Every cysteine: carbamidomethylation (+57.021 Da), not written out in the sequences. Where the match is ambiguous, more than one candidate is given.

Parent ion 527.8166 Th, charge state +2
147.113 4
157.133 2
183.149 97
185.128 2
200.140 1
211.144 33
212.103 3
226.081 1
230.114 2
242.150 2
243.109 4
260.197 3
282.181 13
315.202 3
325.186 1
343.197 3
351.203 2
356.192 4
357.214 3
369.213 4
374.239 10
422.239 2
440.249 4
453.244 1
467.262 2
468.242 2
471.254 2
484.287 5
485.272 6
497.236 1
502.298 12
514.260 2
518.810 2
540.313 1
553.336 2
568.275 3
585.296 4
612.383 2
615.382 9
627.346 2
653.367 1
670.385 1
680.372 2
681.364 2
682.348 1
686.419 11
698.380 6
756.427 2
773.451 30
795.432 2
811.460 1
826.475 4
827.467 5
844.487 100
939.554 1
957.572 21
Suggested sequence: PIASAIQNLK, probability 0.99
Modified residues: none
Theoretical neutral mass: 1053.6182 Da
Error: +0.4 ppm
Protein match: TRAF family member-associated NF-kappa-B activator (TANK, Q92844)
Protein's organism: Homo sapiens
Precursor neutral mass: 1053.619 Da
Residues the ladder does not order: none
Matched peaks: [(147.113, "y1+"), (260.197, "y2+"), (374.239, "y3+"), (502.298, "y4+"), (615.382, "y5+"), (686.419, "y6+"), (773.451, "y7+"), (844.487, "y8+"), (957.572, "y9+"), (211.144, "b2+"), (282.181, "b3+"), (369.213, "b4+"), (440.249, "b5+"), (553.336, "b6+"), (795.432, "b8+"), (357.214, "y3-NH3+"), (484.287, "y4-H2O+"), (485.272, "y4-NH3+"), (756.427, "y7-NH3+"), (826.475, "y8-H2O+"), (827.467, "y8-NH3+"), (939.554, "y9-H2O+"), (351.203, "b4-H2O+"), (422.239, "b5-H2O+"), (183.149, "a2+"), (518.810, "p-H2O++"), (157.133, "int IA-CO"), (185.128, "int IA"), (212.103, "int ASA-H2O"), (230.114, "int ASA"), (242.150, "int IQ"), (243.109, "int QN"), (343.197, "int IASA"), (356.192, "int IQN")]

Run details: This one is from Homo sapiens. Sample conditions: strain: HEK293T; material: virus-like particles; genotype: GAG-TANK bait. Precursors were fragmented using HCD.